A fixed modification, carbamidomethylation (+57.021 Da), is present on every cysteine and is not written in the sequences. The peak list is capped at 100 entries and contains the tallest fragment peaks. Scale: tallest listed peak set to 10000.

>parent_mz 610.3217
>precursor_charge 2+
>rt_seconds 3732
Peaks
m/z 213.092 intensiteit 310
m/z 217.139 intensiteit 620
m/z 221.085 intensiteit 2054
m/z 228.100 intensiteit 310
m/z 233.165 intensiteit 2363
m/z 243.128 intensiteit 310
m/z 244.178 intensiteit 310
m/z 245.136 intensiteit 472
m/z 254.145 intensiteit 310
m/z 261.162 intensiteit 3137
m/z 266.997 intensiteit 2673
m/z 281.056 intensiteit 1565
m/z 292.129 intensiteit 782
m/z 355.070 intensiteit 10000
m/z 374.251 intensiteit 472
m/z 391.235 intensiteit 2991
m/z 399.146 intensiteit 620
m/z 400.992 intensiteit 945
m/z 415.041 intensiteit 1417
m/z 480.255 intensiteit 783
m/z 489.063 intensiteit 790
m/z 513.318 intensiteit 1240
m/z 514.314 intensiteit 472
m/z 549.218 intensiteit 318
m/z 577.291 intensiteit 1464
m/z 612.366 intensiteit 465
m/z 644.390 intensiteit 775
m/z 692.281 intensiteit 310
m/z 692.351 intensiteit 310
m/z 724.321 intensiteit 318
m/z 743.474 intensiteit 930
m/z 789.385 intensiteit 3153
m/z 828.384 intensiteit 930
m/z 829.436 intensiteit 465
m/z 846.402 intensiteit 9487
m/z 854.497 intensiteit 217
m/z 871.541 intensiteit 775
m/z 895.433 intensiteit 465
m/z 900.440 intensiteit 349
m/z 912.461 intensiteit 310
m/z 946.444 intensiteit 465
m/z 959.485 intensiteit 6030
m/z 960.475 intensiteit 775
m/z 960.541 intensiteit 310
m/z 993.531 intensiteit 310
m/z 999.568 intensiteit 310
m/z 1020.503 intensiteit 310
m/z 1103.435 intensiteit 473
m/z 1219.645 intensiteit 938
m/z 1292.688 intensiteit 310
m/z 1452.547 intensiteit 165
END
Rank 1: FLIGPDGEPFK (prob. 0.99)
Modifications: none | Elemental formula: C59H86N12O16 | Intensity explained: 47% | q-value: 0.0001 | Observed mass: 1218.629 Da | Order not fixed by the main ion series: F1-L2, P5-D6, G7-E8, P9-K11
Peaks accounted for:
846.402,y8
959.485,y9
789.385,y7
261.162,b2
391.235,y3
233.165,a2
577.291,y5
1219.645,parent
828.384,y8-H2O
374.251,b3

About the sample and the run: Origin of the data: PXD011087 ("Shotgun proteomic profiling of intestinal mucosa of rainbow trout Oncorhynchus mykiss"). The sample was sourced from Oncorhynchus mykiss. Conditions of this sample: material: posterior intestinal mucosa; treatment: Yersinia ruckeri biotype 1 (CSF007-82) bath exposure; time: 3 days post exposure; extract: FASP tryptic digest. The proteins underwent trypsin digestion. The instrument used was TripleTOF 5600.